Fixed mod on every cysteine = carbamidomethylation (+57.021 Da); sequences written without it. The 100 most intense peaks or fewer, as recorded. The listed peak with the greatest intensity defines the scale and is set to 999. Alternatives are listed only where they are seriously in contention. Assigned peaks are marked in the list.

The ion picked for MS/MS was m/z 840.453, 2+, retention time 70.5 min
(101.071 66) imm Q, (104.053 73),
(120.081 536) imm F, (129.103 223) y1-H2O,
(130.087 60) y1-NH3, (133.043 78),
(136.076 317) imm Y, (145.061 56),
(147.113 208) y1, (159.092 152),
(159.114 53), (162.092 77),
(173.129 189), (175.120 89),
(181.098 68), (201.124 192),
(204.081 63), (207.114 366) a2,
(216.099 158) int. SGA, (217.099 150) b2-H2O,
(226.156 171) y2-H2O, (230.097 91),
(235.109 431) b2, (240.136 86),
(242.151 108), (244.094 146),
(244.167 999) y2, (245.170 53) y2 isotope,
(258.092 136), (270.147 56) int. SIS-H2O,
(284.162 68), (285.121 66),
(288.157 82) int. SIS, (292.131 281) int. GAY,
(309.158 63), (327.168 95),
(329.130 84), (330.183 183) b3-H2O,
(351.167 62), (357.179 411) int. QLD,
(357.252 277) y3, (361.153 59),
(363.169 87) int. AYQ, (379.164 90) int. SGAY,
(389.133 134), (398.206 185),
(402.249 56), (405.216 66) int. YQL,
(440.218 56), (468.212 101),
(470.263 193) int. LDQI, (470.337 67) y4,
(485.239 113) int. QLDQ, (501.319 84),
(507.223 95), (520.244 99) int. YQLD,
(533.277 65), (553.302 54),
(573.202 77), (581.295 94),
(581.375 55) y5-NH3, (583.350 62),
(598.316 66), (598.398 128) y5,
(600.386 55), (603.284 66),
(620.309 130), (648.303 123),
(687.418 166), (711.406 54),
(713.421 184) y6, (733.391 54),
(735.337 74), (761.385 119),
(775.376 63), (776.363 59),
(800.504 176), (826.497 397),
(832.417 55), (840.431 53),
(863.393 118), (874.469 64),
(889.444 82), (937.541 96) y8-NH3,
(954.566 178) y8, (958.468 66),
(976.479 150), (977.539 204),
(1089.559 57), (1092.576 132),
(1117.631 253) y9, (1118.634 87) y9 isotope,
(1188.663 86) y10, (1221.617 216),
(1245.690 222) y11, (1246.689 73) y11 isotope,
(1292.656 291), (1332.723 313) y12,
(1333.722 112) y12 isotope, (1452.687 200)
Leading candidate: FSISGAYQLDQILPK
How sure: 99%
Modified residues: none; Formula: C78H122N18O23; Source protein: Kallistatin (SERPINA4, A0A6J2B954); Protein positions: 321-335; Observed mass: 1678.891 Da; Residues the ladder does not order: F1-S2, Q8-L9

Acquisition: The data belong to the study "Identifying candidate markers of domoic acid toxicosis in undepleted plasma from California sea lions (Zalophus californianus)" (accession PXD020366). The sample is from Zalophus californianus. Experimental condition: material: plasma, undepleted. Digestion enzyme: trypsin. Spectrometer: Orbitrap Fusion Lumos.